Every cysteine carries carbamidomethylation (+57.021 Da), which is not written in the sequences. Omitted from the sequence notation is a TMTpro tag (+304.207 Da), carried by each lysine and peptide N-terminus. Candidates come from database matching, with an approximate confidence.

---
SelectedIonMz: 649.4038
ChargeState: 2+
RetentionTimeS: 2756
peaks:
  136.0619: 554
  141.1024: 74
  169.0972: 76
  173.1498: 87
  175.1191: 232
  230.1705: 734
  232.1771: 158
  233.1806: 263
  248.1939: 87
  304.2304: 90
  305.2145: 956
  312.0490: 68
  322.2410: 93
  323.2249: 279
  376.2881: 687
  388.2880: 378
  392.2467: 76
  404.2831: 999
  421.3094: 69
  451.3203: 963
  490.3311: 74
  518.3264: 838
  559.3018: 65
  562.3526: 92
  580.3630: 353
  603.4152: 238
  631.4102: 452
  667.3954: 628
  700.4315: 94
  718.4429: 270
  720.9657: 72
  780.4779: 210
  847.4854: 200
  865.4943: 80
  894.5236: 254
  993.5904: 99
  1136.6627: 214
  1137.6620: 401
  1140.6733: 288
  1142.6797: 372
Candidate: VGGVTEK [0.80]
Neutral mass: 1296.793 Da
Fragment assignments: [(305.21, "intact tag"), (376.29, "a1"), (404.28, "b1"), (451.32, "y1"), (490.33, "a3"), (518.33, "b3"), (562.35, "y2-H2O"), (580.36, "y2"), (700.43, "b5-H2O"), (718.44, "b5"), (780.48, "y4"), (847.49, "b6"), (894.52, "y6")]

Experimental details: The sample was taken from Mus musculus. The study looks for mechanisms of therapeutic escape in CRLF2-rearranged Ph-like acute lymphoblastic leukemia patient-derived xenografts treated in vivo with the JAK inhibitor ruxolitinib. Leukemia cells harvested at five treatment timepoints from two xenograft models were combined in one TMT16 phosphoproteomics pool. The pool was fractionated, and each run is one fraction. Recorded for this sample: run type: fraction series; material: leukemia cells from xenograft; health: CRLF2-rearranged Ph-like B-cell acute lymphoblastic leukemia; treatment: ruxolitinib in vivo; extract: TiO2 phosphopeptide enrichment; mixed channels: ruxolitinib 0, 3, 7, 28, 56 days in two xenograft models; fraction: 11. The digest was prepared with trypsin. Instrument: Q Exactive HF (fragmentation by HCD).